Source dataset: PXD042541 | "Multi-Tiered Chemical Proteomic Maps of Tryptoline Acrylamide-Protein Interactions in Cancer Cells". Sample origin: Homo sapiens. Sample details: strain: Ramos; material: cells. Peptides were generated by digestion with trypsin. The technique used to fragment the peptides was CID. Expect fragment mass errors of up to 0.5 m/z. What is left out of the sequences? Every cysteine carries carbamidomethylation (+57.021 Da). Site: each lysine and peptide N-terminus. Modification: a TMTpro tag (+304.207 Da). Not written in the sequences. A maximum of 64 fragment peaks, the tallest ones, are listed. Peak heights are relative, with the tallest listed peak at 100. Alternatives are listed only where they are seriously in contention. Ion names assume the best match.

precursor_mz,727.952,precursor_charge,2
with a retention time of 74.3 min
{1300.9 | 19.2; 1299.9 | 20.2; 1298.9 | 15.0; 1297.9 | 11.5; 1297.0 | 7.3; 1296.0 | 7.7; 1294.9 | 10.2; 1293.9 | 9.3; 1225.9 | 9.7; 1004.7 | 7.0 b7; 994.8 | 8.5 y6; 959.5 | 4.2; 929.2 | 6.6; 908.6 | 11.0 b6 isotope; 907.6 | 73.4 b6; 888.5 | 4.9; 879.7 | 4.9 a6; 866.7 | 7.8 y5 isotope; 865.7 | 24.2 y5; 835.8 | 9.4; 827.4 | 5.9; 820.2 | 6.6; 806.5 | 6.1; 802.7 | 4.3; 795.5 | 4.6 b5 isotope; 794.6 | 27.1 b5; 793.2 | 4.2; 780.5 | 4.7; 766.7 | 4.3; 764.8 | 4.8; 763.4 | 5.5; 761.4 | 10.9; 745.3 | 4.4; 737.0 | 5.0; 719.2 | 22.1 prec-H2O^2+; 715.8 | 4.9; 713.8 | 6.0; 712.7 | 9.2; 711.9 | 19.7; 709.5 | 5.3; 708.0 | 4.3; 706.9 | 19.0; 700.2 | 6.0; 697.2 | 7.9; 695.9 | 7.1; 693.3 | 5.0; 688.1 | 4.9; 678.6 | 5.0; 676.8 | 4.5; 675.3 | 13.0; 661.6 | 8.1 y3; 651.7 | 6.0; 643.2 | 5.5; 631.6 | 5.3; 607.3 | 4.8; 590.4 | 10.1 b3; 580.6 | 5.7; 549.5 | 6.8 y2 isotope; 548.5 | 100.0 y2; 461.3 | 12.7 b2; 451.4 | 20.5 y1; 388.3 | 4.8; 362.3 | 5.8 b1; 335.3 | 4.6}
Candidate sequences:
1. GVEGFIPK | 0.98
Mods: only the fixed ones | Elemental formula: C56[13C]14H113N11[15N]4O17 | Monoisotopic mass: 1453.8790 Da | Matched intensity: 50% | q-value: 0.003 | Order not fixed by the main ion series: G4-F5